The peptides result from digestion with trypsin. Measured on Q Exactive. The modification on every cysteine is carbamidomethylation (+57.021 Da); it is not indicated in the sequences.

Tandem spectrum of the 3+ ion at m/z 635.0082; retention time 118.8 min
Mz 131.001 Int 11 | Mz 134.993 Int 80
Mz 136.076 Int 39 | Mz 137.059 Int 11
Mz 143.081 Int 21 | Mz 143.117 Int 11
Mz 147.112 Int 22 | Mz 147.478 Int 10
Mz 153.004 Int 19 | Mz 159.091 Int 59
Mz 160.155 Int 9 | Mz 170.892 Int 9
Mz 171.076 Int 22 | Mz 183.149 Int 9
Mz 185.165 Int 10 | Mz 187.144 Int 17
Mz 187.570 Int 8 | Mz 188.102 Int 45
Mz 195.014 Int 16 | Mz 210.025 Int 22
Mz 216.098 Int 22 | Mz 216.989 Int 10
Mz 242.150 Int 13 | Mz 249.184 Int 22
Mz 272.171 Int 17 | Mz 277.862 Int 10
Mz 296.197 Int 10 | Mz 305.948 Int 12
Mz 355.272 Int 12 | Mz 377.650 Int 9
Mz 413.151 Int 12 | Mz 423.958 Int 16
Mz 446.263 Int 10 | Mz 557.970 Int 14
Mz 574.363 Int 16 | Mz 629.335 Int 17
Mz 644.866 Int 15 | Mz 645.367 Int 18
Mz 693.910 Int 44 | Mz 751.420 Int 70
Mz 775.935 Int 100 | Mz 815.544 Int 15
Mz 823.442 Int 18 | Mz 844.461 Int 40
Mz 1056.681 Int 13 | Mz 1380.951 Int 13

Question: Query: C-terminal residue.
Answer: K = lysine.

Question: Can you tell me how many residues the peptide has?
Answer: It has 16 residues.

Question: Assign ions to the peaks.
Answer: y1 at 147.11, immonium W at 159.09, a2 at 188.10, b2 at 216.10, internal ILK at 355.27, y4 at 446.26, y5 at 574.36, prec-NH3^3 at 629.34, y12^2 at 693.91, y13^2 at 751.42, y7 at 815.54, y14^2 at 844.46, y9 at 1056.68

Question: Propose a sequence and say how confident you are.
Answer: NTWDCGLQILKKEGLK, confident

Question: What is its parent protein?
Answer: Tricarboxylate transport protein, mitochondrial (SLC25A1, P53007, Homo sapiens), residues 258 to 273.

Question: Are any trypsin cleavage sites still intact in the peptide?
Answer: 2 missed, following K11 and K12.

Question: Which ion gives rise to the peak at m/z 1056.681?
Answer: The m/z 1056.681 peak is y9, meaning the last 9 residues (QILKKEGLK), charge 1+.